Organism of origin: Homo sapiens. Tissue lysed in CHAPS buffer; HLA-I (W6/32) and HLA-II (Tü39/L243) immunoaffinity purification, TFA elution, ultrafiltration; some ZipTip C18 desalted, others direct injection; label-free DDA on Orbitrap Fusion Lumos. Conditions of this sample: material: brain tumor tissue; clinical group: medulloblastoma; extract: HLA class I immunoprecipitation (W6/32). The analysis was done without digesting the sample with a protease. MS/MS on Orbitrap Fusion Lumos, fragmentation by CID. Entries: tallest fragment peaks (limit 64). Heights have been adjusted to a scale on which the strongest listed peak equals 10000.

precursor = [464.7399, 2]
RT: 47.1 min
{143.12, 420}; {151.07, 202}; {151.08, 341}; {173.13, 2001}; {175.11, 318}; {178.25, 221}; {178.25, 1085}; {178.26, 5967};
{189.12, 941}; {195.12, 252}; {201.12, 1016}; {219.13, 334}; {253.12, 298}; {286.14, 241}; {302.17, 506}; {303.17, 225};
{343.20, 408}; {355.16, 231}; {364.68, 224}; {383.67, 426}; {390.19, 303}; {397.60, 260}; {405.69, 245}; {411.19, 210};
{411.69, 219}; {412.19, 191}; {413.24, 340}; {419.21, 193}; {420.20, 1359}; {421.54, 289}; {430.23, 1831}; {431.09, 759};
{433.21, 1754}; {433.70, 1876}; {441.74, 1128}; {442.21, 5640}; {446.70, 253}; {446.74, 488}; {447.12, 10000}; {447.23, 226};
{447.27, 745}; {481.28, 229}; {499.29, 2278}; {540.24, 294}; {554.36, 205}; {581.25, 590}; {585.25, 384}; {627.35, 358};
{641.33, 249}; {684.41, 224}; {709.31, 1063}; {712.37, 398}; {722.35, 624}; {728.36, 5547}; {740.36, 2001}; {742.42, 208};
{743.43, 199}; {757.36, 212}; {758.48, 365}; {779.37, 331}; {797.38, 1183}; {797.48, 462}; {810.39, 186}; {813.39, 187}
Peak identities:
a2+ 173.13
y2+ 189.12
b2+ 201.12
y7++ 364.68
b8-H2O++ 390.19
b5+ 540.24
y6+ 641.33
a7+ 712.37
b7-H2O+ 722.35
y7+ 728.36
b7+ 740.36
b8-H2O+ 779.37
b8+ 797.38
ID: SLSDHSLGI
Confidence in the match: confident, 99%
Elemental formula: C39H65N11O15 | Theoretical neutral mass: 927.4662 Da | Mass error: -1.0 ppm | Matched intensity: 24% | Backbone bonds with an ion: 5 of 8 | From protein: DNA-binding protein inhibitor ID-2 (ID2, Q02363) | Organism: Homo sapiens | Observed mass: 927.465 Da | Order not shown by the fragments: S1-L2, D4-H5, S6-L7